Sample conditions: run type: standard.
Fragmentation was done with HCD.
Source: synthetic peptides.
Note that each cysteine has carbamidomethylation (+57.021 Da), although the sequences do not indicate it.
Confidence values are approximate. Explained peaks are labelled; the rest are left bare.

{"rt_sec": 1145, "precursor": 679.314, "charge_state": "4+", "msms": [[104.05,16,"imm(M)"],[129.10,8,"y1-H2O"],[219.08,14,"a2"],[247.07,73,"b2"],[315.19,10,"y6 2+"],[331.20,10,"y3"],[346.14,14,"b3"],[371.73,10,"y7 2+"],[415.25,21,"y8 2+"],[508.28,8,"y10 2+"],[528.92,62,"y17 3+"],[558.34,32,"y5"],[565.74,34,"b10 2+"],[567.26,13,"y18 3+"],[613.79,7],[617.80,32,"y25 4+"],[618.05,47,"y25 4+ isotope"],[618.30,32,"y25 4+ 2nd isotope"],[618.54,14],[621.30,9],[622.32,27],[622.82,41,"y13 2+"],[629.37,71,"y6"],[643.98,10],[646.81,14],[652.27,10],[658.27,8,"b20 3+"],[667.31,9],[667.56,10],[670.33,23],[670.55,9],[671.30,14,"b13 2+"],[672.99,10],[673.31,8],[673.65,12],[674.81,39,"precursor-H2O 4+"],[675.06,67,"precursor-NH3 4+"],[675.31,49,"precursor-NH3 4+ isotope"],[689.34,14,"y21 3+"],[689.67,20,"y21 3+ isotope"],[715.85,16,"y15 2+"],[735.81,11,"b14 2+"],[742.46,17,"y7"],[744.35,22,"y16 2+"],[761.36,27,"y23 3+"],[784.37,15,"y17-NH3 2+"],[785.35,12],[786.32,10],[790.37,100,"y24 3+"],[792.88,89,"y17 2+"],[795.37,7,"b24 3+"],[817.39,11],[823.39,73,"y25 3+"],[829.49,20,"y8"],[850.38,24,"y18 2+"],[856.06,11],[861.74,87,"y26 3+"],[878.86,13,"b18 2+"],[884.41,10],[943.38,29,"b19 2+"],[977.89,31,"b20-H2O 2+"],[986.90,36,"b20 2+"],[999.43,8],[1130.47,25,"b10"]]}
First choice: MDVSSEHTKDPGGEGGDGESLAARPSK, 99%
PTMs: none | Formula: C109H176N34O45S | Theoretical neutral mass: 2713.2250 Da | Matched intensity: 86% | Cleavages seen: 18 of 26 | Observed mass: 2713.227 Da | Order taken from the database: S5-E6, H7-K9, G15-D17, A23-R24, P25-K27